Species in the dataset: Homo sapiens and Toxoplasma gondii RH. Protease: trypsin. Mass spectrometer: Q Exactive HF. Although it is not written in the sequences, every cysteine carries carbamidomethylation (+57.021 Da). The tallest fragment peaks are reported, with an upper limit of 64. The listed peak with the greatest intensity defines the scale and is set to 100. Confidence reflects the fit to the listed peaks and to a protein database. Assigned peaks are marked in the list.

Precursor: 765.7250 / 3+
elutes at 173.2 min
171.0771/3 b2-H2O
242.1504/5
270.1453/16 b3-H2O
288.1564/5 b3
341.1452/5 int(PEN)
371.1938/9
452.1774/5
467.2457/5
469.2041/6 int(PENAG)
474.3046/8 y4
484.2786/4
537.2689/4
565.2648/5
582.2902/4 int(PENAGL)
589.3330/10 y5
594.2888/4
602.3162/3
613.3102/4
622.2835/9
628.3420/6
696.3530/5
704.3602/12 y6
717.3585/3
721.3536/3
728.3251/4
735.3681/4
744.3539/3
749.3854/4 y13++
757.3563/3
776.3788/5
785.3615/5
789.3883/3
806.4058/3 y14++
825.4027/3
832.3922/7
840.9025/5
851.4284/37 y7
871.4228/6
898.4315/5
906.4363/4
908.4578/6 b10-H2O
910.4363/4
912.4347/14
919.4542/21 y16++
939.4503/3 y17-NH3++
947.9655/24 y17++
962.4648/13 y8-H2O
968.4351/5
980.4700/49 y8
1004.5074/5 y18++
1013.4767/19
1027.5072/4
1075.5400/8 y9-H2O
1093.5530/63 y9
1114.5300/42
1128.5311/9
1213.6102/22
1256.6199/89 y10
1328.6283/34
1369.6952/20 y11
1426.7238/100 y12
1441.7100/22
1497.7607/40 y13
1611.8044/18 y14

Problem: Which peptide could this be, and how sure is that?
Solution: STVLGPENAGLYLEFDDAQKK, 99%
Probable co-eluting peptide: IQEIIEQLDVTTSEYEKEK (3+, m/z 765.73): b2 242.15; b3 371.19; b4 484.28; y5 696.35; y6 825.40; y7 912.43; y8 1013.48; y9 1114.53; y11 1328.63; y12 1441.71